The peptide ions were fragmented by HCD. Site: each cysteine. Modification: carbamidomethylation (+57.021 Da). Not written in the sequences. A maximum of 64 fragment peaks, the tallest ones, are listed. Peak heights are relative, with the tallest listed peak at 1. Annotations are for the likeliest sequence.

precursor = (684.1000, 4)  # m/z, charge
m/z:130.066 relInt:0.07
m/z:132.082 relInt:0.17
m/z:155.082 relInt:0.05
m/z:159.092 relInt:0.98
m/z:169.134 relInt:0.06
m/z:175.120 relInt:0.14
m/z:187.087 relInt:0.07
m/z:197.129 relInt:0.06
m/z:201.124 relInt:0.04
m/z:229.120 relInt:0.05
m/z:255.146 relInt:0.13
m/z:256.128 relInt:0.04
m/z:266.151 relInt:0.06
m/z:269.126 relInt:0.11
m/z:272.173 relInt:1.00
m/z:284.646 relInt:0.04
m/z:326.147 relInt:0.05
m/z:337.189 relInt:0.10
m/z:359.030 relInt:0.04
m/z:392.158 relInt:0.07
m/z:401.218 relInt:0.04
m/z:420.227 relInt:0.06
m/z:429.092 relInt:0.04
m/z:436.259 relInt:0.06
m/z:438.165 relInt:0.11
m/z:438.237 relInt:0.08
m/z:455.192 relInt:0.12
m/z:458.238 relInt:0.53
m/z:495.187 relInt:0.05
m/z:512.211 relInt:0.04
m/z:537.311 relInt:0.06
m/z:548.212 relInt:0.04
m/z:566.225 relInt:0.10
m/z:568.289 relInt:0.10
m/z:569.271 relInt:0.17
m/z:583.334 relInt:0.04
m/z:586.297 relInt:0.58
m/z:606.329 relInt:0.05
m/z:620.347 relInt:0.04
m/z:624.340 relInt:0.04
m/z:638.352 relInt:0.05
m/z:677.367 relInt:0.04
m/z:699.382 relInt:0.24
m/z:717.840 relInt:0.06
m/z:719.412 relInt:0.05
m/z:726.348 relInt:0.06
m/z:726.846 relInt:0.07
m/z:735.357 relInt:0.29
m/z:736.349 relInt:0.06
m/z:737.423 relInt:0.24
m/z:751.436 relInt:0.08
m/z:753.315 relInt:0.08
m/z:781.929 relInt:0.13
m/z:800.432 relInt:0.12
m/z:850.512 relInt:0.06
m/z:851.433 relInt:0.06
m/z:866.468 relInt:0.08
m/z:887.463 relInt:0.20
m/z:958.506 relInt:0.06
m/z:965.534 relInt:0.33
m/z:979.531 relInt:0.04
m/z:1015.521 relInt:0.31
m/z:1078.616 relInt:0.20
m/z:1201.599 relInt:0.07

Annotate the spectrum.
| m/z | ion |
|---|---|
| 175.120 | y(1) |
| 272.173 | y(2) |
| 401.218 | y(3) |
| 458.238 | y(4) |
| 586.297 | y(5) |
| 699.382 | y(6) |
| 800.432 | y(7) |
| 887.463 | y(8) |
| 958.506 | y(9) |
| 1015.521 | y(10) |
| 735.357 | y(15)++ |
| 197.129 | b(2) |
| 436.259 | b(5) |
| 537.311 | b(6) |
| 624.340 | b(7) |
| 737.423 | b(8) |
| 850.512 | b(9) |
| 965.534 | b(10) |
| 1078.616 | b(11) |
| 255.146 | y(2)-NH3 |
| 568.289 | y(5)-H2O |
| 569.271 | y(5)-NH3 |
| 284.646 | y(5)-H2O++ |
| 726.348 | y(15)-H2O++ |
| 726.846 | y(15)-NH3++ |
| 606.329 | b(7)-H2O |
| 719.412 | b(8)-H2O |
| 169.134 | a(2) |
| 155.082 | int(PG) |
| 201.124 | int(SL) |
| 229.120 | int(ID) |
| 266.151 | int(PPA) |
| 269.126 | int(PGN) |
| 326.147 | int(PGNG) |
| 337.189 | int(PPAA) |
| 438.237 | int(PPAAT) |
| 455.192 | int(PGNGE) |
| 512.211 | int(PGNGEG) |
| 159.092 | Imm-W |

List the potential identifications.
VPPAATSLIDLWPGNGEGASTLQGEPR (prob. 90%)

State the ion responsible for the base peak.
The ion y(2) gives the peak at m/z 272.173; it corresponds to the last 2 residues (PR), charge 1+.

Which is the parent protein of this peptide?
Drebrin (DBN1, Q16643), residues 468 to 494.